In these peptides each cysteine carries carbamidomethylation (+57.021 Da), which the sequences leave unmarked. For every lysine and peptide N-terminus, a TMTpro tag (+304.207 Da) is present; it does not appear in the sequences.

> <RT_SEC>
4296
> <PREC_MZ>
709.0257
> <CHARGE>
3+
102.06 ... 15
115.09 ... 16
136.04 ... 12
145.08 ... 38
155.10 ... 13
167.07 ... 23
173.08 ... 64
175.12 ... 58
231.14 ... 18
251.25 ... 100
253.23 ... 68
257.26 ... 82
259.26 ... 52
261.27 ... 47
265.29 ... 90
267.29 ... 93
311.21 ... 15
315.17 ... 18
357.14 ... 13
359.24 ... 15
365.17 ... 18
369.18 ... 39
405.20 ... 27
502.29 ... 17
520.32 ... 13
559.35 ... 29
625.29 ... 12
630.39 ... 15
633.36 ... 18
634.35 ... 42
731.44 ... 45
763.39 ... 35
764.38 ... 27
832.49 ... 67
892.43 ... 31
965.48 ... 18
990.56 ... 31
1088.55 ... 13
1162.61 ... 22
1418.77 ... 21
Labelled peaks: 102.06 (immonium E), 175.12 (y1), 359.24 (y3), 502.29 (b2-H2O), 559.35 (y5), 630.39 (y6), 634.35 (b3), 731.44 (y7), 763.39 (b4), 832.49 (y8), 892.43 (b5), 990.56 (y10), 1088.55 (y11-NH3), 1162.61 (y12)
Sequence: NTNEEAGDGTTTATVLAR, confident, 99%
Formula: C80[13C]7H146N24[15N]2O35
Precursor mass error: -3.1 ppm
Share of listed intensity explained: 31%
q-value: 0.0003
Residues the ladder does not order: N1-N3, G7-D8, G9-T10, T14-V15, L16-A17

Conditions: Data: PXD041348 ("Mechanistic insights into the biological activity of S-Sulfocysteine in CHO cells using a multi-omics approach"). Taxon: Cricetulus griseus. Recorded for this sample: run type: fraction series; strain: CHO-K1 GS; material: cells; extract: tryptic peptides, high pH reversed-phase fraction; fraction: fraction 1. The sample was digested using trypsin. Run on timsTOF Pro.